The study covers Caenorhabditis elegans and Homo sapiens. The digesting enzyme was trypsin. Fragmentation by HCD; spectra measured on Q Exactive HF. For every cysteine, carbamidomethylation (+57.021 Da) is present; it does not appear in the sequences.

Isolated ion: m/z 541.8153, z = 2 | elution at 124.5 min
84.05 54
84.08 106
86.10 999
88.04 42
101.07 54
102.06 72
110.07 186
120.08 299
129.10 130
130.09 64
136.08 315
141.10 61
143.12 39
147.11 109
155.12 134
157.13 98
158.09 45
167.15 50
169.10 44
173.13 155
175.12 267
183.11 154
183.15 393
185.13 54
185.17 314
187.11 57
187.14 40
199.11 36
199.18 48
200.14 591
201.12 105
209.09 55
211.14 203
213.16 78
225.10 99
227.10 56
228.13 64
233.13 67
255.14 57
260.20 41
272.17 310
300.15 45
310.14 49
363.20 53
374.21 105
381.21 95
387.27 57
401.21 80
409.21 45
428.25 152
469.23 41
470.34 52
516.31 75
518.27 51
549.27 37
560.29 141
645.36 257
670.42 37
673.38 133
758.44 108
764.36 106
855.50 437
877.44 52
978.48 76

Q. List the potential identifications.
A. NLPIEEVLR
Certainty: 0.99

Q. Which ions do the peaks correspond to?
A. 84.05 -> immonium E-H2O; 86.10 -> immonium L/I; 102.06 -> immonium E; 158.09 -> y1-NH3; 175.12 -> y1; 200.14 -> a2; 228.13 -> b2; 387.27 -> y3; 428.25 -> y7 2+; 469.23 -> internal PIEE; 516.31 -> y4; 645.36 -> y5; 758.44 -> y6; 855.50 -> y7

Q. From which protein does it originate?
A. Deoxyribonuclease TATDN2 (CELE_Y24F12A.1, Q9U2Q7, Caenorhabditis elegans), residues 414 to 422.

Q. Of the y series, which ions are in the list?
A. y1, y3, y4, y5, y6 and y7.